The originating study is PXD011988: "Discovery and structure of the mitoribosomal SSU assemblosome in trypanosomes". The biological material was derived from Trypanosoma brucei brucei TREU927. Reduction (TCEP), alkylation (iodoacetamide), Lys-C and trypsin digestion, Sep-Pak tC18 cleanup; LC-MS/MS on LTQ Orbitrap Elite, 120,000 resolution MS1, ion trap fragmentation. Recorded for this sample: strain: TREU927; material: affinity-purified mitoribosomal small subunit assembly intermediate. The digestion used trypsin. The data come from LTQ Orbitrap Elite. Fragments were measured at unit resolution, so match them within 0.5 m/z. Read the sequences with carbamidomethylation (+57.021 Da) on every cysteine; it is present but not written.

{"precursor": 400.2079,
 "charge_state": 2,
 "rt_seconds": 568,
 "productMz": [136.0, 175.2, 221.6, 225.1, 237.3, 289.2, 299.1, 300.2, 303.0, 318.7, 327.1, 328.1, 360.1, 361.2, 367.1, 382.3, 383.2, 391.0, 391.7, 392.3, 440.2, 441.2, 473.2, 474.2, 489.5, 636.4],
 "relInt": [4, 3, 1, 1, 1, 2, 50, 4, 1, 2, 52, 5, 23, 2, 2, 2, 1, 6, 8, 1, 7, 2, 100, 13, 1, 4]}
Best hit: DNPIANR
Confidence: more likely than not, 80%
Neutral mass: 798.401 Da
Assigned peaks: y4 (473.2) | b3 (327.1) | a3 (299.1) | y3 (360.1) | y4 iso1 (474.2) | b4 (440.2) | y1 (175.2) | y2 (289.2) | y3 iso1 (361.2) | b4 iso1 (441.2)